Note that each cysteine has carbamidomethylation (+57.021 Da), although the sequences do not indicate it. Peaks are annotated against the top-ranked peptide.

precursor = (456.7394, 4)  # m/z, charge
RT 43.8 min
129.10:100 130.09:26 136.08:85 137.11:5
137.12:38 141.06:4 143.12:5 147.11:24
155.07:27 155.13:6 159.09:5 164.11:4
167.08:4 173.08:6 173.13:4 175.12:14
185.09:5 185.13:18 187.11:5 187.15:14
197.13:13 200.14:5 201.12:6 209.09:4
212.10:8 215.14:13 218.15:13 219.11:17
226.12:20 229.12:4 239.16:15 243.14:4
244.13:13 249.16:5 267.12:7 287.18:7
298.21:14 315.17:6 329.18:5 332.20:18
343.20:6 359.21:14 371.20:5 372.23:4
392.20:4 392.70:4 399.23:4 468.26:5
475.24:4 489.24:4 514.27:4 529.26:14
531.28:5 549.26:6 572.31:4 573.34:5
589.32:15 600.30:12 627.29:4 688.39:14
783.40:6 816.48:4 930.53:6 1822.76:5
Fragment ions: y1 = 147.11 | y2 = 218.15 | y5 = 589.32 | y6 = 688.39 | y7 = 816.48 | y8 = 930.53 | y9++ = 531.28 | b2 = 244.13 | b3 = 343.20 | b5 = 529.26 | b6 = 600.30 | y1-H2O = 129.10 | y1-NH3 = 130.09 | y2-H2O = 200.14 | y2-NH3 = 201.12 | y3-H2O = 329.18 | b2-H2O = 226.12 | a6 = 572.31 | imm. Y = 136.08
Peptide: KDVDAAYMNKVELEAK - 0.70; alternatively KDVDAAYMNKVELQ(+0.98)AK - 0.20
More than one sequence is compatible with the scan.

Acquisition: Taxon: Homo sapiens. Sample conditions: material: cultured colon cancer cells; method: Q Exactive LC-MS/MS. Protease used: trypsin. How were the ions fragmented? By HCD.